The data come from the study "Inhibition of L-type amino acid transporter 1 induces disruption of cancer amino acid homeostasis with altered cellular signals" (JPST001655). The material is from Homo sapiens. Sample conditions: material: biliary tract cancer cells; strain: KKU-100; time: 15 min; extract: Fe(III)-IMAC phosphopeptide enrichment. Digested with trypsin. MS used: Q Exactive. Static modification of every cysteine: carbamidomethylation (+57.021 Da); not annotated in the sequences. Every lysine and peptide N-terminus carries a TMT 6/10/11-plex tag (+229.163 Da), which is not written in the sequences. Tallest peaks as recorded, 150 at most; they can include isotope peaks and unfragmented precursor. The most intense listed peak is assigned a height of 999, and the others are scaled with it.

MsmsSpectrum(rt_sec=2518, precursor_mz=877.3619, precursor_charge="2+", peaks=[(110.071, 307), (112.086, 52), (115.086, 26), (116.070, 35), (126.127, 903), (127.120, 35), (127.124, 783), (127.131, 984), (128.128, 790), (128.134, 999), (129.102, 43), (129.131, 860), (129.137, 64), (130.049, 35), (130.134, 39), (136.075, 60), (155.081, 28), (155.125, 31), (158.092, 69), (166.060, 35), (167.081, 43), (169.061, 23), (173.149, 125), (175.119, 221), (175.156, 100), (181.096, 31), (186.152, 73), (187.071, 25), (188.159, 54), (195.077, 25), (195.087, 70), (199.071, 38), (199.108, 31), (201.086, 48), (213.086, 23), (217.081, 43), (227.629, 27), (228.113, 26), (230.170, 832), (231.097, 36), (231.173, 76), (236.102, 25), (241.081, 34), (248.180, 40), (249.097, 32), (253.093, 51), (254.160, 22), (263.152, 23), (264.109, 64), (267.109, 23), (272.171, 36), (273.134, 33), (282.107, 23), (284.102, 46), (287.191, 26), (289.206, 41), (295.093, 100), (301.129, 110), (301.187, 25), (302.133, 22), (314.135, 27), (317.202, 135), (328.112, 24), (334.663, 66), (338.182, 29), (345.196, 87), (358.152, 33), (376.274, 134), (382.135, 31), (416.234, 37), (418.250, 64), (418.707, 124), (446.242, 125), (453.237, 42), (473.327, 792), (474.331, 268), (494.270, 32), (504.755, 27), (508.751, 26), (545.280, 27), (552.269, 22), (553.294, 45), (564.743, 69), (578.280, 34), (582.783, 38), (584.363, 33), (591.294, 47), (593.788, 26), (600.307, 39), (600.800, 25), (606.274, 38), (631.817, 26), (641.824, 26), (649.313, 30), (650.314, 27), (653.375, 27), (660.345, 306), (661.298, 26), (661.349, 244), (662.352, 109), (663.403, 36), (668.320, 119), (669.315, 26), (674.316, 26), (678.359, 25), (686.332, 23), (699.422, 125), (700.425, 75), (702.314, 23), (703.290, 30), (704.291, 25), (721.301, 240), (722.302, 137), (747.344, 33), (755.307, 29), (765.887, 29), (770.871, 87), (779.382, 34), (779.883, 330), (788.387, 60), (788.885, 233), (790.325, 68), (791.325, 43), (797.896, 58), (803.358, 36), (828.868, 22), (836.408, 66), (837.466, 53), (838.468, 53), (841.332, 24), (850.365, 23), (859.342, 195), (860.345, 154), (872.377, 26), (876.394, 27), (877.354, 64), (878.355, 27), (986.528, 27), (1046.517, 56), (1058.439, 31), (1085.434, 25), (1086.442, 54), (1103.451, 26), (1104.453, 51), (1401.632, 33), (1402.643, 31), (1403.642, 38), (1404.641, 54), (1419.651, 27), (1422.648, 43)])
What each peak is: 126.127 tag reporter | 127.120 tag reporter | 127.124 tag reporter | 127.131 tag reporter | 128.128 tag reporter | 128.134 tag reporter | 129.131 tag reporter | 129.137 tag reporter | 130.134 tag reporter | 230.170 whole tag | 231.173 whole tag M+1 | 289.206 a1 | 317.202 b1 | 376.274 y1 | 418.250 a2 | 446.242 b2 | 473.327 y2 | 474.331 y2 M+1 | 578.280 a3 | 584.363 y3-18 | 606.274 b3 | 699.422 y4 | 700.425 y4 M+1 | 703.290 b4-18 | 704.291 b4-18 M+1 | 721.301 b4 | 722.302 b4 M+1 | 790.325 b5-98 | 791.325 b5-98 M+1 | 877.354 parent^2
Putative IDs: {"SECDS[+79.9663]S[+79.9663]PEPK": "99%"}
Mods: phosphorylation on S5 and phosphorylation on S6; Cleavages seen: 7 of 9; Source protein: Serine/arginine repetitive matrix protein 2 (SRRM2, Q9UQ35); Taxon: Homo sapiens